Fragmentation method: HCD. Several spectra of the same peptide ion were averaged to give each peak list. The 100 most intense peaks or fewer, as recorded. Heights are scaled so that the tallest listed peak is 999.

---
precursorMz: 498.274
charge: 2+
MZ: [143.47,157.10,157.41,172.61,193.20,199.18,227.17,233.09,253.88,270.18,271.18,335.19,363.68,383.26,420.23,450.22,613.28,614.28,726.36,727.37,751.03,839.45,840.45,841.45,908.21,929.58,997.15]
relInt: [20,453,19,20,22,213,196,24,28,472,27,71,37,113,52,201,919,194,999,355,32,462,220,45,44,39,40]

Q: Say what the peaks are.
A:
ion	m/z
y3	335.19
y4	450.22
y5	613.28
y6	726.36
y6(2+)	363.68
y7	839.45
y7(2+)	420.23
b1	157.10
b2	270.18
b3	383.26
internal LI-CO	199.18
internal LI	227.17
b2 isotope	271.18
y5 isotope	614.28
y6 isotope	727.37
y7 isotope	840.45
y7 2nd isotope	841.45

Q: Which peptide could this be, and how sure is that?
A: [Carbamyl]-LLIYDTSK
Assignment confidence: firm, 99%